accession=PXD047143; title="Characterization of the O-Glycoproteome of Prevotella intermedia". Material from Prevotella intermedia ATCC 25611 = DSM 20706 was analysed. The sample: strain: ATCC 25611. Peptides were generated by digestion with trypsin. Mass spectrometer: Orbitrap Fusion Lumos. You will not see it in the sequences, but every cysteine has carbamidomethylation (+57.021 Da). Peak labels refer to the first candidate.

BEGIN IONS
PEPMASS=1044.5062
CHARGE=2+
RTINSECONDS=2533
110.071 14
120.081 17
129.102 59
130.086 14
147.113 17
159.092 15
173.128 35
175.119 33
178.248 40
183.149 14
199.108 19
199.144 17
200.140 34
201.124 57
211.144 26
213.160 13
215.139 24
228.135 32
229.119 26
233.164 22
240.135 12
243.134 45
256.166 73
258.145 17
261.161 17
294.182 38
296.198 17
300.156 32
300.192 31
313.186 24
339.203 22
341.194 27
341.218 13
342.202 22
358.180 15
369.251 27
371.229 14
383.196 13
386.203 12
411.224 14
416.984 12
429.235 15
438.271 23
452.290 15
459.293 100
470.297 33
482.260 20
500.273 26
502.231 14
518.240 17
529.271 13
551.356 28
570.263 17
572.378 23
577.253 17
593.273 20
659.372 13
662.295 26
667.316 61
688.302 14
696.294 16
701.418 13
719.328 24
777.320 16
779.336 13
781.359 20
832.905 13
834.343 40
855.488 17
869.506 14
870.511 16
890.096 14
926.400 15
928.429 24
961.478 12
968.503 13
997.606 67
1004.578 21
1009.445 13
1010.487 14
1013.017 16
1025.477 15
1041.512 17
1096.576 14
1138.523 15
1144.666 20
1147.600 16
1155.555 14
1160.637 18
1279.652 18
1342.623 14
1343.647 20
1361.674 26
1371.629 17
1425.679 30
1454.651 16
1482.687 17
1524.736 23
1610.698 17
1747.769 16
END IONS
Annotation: 147.11: y_1 +K; 459.29: y_4 +PSK; 572.38: y_5 +L; 701.42: y_6 +E; 1096.58: y_9 +TM[+15.9949]F; 201.12: b_2 +SI; 300.19: b_3 +V; 429.24: b_4 +E; 500.27: b_5 +A; 129.10: y_1-H2O; 130.09: y_1-NH3; 1147.60: y_10-CH4SO; 1425.68: y_12-CH4SO; 1524.74: y_13-CH4SO; 411.22: b_4-H2O; 482.26: b_5-H2O; 173.13: a_2; 120.08: immonium F
First choice: SIVEAVM[+15.9949]MDTM[+15.9949]FELPSKK (90%); else SIVEAVMM[+15.9949]DTM[+15.9949]FELPSKK (5%)
The site of the modification is ambiguous.
Modifications: oxidation on M7 and oxidation on M11
Calculated monoisotopic mass: 2086.9989 Da
Share of listed intensity explained: 23%
Bonds covered: 9 of 17
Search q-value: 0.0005
From protein: ATP-dependent Clp protease ATP-binding subunit ClpX (clpX, A0A0H5B2X5)
Taxon: Prevotella intermedia
Neutral mass: 2086.998 Da
Likely interfering peptide: FLTPLM[+15.9949]SENIFNPGGDHGK, 2+, precursor 1045.50. Ions: 261.16: b_2; 341.19: y_3; 570.26: y_6; 667.32: y_7; 781.36: y_8; 928.43: y_9; 1041.51: y_10; 1155.56: y_11; 1371.63: y_13